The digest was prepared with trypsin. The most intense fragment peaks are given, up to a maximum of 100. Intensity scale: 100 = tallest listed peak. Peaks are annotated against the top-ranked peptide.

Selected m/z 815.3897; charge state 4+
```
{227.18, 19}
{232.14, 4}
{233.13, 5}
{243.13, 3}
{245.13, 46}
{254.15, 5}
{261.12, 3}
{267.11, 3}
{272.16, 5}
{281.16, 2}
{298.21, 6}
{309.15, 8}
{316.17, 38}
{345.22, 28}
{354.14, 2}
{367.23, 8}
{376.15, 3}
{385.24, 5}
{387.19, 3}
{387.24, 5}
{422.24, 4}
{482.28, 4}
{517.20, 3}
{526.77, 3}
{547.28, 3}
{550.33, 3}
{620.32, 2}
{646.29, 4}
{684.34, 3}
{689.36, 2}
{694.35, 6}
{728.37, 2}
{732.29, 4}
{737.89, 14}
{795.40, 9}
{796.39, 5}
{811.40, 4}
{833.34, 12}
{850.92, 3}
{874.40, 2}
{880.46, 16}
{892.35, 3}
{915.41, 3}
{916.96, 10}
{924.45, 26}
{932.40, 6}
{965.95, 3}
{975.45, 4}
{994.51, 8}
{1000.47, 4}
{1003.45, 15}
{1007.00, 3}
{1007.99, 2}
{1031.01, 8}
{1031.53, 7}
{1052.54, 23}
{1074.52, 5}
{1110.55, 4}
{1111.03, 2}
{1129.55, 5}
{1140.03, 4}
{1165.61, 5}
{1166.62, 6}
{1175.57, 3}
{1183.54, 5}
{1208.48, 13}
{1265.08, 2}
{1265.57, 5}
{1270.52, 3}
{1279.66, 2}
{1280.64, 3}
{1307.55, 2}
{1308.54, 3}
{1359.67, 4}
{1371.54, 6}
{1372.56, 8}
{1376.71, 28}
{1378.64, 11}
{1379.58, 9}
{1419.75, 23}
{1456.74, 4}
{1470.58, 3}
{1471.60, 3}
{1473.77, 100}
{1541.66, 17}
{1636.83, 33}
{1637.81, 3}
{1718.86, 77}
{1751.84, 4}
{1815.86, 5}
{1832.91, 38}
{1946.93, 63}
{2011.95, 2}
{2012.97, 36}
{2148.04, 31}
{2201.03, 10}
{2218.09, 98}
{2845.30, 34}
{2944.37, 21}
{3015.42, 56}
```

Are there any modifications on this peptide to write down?
Negative.

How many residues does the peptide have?
28 residues long.

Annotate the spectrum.
232.14 is y2 +GR; 345.22 is y3 +L; 547.28 is y5 +SD; 694.35 is y6 +F; 795.40 is y7 +T; 924.45 is y8 +E; 1052.54 is y9 +K; 526.77 is y9^2; 1165.61 is y10 +I; 1279.66 is y11 +N; 1376.71 is y12 +P; 1473.77 is y13 +P; 1636.83 is y14 +Y; 1751.84 is y15 +D; 2011.95 is y17 +PY; 245.13 is b2 +ML; 316.17 is b3 +A; 1359.67 is y12-NH3; 1456.74 is y13-NH3; 728.37 is y13-H2O^2; 254.15 is internal AVT-H2O; 272.16 is internal AVT; 309.15 is internal PPN; 354.14 is internal SHE; 376.15 is internal PYD; 385.24 is internal LAVT; 422.24 is internal PPNI; 517.20 is internal YSHE; 550.33 is internal PPNIK

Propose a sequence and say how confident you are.
MLAVTSQYSHEPYDYPPNIKETFSDLGR
Confidence in the match: firm

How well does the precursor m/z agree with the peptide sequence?
The error is -1.3 ppm relative to the theoretical m/z of 815.3908.